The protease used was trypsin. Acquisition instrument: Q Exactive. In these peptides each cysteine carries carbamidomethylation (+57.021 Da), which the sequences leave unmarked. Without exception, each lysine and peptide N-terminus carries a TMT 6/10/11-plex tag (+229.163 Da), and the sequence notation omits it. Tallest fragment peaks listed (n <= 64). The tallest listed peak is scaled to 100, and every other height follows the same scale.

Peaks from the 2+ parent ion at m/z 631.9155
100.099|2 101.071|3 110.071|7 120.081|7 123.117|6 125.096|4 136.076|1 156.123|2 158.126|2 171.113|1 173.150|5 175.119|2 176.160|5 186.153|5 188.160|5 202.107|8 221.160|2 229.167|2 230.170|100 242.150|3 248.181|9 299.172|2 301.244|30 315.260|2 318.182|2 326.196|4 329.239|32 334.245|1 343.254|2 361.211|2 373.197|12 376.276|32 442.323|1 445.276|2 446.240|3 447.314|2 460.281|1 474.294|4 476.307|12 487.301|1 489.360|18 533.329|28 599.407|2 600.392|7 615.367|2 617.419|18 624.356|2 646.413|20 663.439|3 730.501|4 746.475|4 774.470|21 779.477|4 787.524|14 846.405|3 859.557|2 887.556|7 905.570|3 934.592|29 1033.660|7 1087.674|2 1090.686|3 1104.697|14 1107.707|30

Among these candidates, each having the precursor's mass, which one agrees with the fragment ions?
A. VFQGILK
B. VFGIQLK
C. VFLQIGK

Selected: B, VFGIQLK.

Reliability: secure
Explained peaks:
376.276 → y1
489.360 → y2
617.419 → y3
730.501 → y4
787.524 → y5
934.592 → y6
329.239 → b1
476.307 → b2
533.329 → b3
646.413 → b4
774.470 → b5
887.556 → b6
599.407 → y3-H2O
600.392 → y3-NH3
301.244 → a1
746.475 → a5
859.557 → a6
171.113 → int. GI
242.150 → int. IQ
299.172 → int. GIQ
318.182 → int. FGI
446.240 → int. FGIQ
101.071 → imm(Q)
120.081 → imm(F)
230.170 → tag ion